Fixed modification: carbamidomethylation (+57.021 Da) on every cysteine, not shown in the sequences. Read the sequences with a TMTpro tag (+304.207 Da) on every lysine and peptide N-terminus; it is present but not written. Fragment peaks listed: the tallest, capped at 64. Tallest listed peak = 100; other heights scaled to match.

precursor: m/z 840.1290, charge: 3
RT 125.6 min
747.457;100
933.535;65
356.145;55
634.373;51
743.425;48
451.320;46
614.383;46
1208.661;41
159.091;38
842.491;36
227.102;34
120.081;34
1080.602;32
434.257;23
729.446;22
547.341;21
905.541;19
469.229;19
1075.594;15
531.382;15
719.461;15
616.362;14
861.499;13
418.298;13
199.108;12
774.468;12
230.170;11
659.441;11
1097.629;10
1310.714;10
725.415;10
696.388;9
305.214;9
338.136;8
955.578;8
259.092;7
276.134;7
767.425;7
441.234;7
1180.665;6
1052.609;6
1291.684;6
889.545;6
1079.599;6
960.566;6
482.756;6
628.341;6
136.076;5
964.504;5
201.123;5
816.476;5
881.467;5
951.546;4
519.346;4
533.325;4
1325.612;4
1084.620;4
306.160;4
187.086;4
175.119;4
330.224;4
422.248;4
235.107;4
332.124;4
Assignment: EISLWFQPEELVEYK
Probability: 0.99
Calculated monoisotopic mass: 2517.3652 Da; Precursor mass error: -0.0 ppm; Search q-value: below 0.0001; Species: Mus musculus
Peak identities: 120.081 Imm-F | 136.076 Imm-Y | 159.091 Imm-W | 199.108 internal PE-CO | 201.123 internal IS | 227.102 internal PE | 259.092 internal EE | 276.134 internal FQ | 305.214 tag ion | 338.136 internal PEE-H2O | 356.145 internal PEE | 434.257 b(1) | 451.320 y(1) | 469.229 internal PEEL | 519.346 a(2) | 547.341 b(2) | 614.383 y(2) | 616.362 b(3)-H2O | 634.373 b(3) | 719.461 a(4) | 725.415 y(3)-H2O | 729.446 b(4)-H2O | 743.425 y(3) | 747.457 b(4) | 842.491 y(4) | 905.541 a(5) | 933.535 b(5) | 955.578 y(5) | 1052.609 a(6) | 1080.602 b(6) | 1084.620 y(6) | 1180.665 a(7) | 1208.661 b(7) | 1310.714 y(8)

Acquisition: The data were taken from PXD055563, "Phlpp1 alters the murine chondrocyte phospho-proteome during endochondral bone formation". The analysed material came from Mus musculus. Recorded for this sample: material: chondrocytes; extract: total protein (unenriched); fraction: 06. Proteins were subjected to digestion with trypsin. The spectra were recorded on Orbitrap Fusion Lumos.